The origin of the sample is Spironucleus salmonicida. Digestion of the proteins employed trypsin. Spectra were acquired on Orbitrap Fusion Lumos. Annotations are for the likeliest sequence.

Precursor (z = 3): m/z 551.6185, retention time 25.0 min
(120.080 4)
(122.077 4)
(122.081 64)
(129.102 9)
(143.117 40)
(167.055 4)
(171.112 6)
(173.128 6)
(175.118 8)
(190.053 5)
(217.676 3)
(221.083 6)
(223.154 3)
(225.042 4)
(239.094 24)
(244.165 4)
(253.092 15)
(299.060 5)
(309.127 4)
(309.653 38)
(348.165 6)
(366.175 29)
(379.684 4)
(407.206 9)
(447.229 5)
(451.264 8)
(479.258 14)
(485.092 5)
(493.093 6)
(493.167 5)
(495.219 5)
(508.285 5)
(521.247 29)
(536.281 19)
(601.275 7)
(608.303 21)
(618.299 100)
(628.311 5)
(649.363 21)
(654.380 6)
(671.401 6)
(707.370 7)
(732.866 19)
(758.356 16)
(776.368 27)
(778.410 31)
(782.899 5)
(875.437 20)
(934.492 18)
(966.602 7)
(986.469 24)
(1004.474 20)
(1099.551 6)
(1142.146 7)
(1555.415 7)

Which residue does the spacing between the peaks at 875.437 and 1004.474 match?
The residue matching the gap of 129.037 is glutamate (E), residue mass 129.043.

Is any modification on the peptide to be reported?
No, none to report.

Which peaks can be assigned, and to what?
y5 618.30
a2 143.12
y5^2 309.65
b7 778.41
int(IDH) 366.18
y4 521.25
y7 776.37
y9-H2O 986.47
b6 649.36
y8 875.44
y9 1004.47
y13-H2O^2 732.87
b5 536.28
b9 934.49
y7-H2O 758.36
int(DH) 253.09
int(IDHI) 479.26
y3 407.21
y1 175.12
y5-NH3 601.28
b2 171.11
y10-H2O 1099.55
int(DHIE) 495.22
a5 508.29
y7-H2O^2 379.68

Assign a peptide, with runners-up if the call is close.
{"AVIDHIEVGTPNTMR": "near certain, 99%"}

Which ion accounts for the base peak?
The ion y5 accounts for m/z 618.299: the last 5 residues (PNTMR), charge 1+.

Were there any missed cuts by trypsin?
No.